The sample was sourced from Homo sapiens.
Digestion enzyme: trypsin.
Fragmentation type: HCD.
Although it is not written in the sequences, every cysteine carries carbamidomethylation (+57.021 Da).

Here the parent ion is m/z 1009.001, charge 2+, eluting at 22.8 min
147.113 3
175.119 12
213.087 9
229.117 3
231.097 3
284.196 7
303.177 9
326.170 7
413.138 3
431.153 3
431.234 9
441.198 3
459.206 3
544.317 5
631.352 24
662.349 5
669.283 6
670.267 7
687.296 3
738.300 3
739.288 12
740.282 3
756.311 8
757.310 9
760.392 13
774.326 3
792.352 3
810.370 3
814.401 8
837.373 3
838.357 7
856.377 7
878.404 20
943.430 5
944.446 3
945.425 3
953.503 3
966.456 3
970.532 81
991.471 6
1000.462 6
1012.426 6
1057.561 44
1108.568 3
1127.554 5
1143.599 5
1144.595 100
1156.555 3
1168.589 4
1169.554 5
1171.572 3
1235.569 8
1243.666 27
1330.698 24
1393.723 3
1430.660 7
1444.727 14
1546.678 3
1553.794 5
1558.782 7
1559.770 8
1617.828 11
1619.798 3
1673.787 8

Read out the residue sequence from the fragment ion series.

The precursor is at m/z 1009.001, its charge is 2+, and its neutral mass is 2015.987 Da.

y series | from C-terminus | start H2O + H+ (19.018):
y1 175.119: +156.101 = R
y2 303.177: +128.058 = Q
y3 431.234: +128.057 = Q
y4 544.317: +113.083 = L/I
y5 631.352: +87.035 = S
y6 760.392: +129.040 = tentatively E
y8 970.532: +210.140 = a gap, perhaps L/I + P
y9 1057.561: +87.029 = S
y10 1144.595: +87.034 = S
y11 1243.666: +99.071 = V
y12 1330.698: +87.032 = S
y13 1444.727: +114.029 = N
y14 1558.782: +114.055 = N
Step from the last y ion to MH+: 458.21 = a gap, not read here

Take a proton (1.007) as the start and read the b series from the N-terminus:
b2 231.097: +230.090 = a gap, perhaps E + T, or M + V
b4 459.206: +228.109 = a gap, perhaps D + L/I, or E + V, or M + P
b6 687.296: +228.090 = a gap, perhaps M + P, or N + N
b7 774.326: +87.030 = S

Result: [gap 230.090][gap 228.109]NNSVSS[gap 210.140][gap 129.040]SLQQR, incomplete where a mass is shown. Any L could be I.

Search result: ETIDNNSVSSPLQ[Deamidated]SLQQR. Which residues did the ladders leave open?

230.090: ET, 230.090 by calculation
228.109: ID, 228.111 by calculation
210.140: PL, 210.137 by calculation
129.040: Q[Deamidated], 129.043 by calculation
Calculated mass 2015.976 Da; observed 2015.987 Da.

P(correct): 0.99
Peak labels:
175.119	y(1)
213.087	b(2)-H2O
229.117	internal ID
231.097	b(2)
303.177	y(2)
326.170	b(3)-H2O
431.153	internal DNNS
431.234	y(3)
441.198	b(4)-H2O
459.206	b(4)
544.317	y(4)
631.352	y(5)
669.283	b(6)-H2O
670.267	b(6)-NH3
687.296	b(6)
756.311	b(7)-H2O
757.310	b(7)-NH3
760.392	y(6)
774.326	b(7)
856.377	b(8)-NH3
953.503	y(8)-NH3
970.532	y(8)
1057.561	y(9)
1127.554	y(10)-NH3
1144.595	y(10)
1243.666	y(11)
1330.698	y(12)
1444.727	y(13)
1558.782	y(14)
1673.787	y(15)